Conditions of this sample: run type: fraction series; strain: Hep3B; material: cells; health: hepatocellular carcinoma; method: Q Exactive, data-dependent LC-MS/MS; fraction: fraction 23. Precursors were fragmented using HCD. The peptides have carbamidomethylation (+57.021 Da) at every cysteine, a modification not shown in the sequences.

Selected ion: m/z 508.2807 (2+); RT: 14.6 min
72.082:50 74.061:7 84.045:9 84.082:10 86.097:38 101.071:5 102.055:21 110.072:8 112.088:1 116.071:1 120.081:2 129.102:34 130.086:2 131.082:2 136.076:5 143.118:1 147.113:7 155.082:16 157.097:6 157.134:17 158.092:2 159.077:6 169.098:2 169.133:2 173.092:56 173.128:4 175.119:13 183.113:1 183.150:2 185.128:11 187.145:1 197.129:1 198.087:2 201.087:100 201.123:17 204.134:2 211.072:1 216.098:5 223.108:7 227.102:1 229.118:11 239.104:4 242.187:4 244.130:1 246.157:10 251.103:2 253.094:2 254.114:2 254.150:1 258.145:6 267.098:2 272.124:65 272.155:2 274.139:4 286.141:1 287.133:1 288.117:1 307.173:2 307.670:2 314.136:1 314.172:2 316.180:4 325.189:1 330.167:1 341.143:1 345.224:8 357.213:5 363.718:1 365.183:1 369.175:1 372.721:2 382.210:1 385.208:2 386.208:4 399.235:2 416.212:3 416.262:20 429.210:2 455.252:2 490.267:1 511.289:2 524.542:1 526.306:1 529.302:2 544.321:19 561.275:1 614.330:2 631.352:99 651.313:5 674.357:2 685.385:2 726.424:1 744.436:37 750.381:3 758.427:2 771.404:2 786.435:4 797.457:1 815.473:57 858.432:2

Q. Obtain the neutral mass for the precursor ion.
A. 1014.547 Da, obtained as 2 × (m/z − 1.00728).

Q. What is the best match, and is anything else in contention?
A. AEALSQAVAR - near certain

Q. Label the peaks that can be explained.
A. V immonium = 72.082; E-H2O immonium = 84.045; L/I immonium = 86.097; Q immonium = 101.071; E immonium = 102.055; R-NH3 immonium = 112.088; internal AL-CO = 157.134; y1-NH3 = 158.092; a2 = 173.092; internal LS-CO = 173.128; y1 = 175.119; internal LS-H2O = 183.113; internal AL = 185.128; internal SQ-H2O = 198.087; b2 = 201.087; internal LS = 201.123; internal SQ = 216.098; a3 = 244.130; y2 = 246.157; b3-H2O = 254.114; b3 = 272.124; internal SQA = 287.133; y6-H2O++ = 307.173; y6-NH3++ = 307.670; internal EAL = 314.172; y6++ = 316.180; y3 = 345.224; a4 = 357.213; y7-H2O++ = 363.718; y7++ = 372.721; b4 = 385.208; y4-NH3 = 399.235; y4 = 416.262; y5 = 544.321; y6-NH3 = 614.330; y6 = 631.352; y7-H2O = 726.424; y7 = 744.436; y8-H2O = 797.457; y8 = 815.473

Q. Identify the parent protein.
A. Stalled ribosome sensor GCN1 (GCN1, Q92616), residues 1180 to 1189.

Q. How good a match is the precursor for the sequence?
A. That is an error of +1.0 ppm, since the calculated m/z is 508.2802.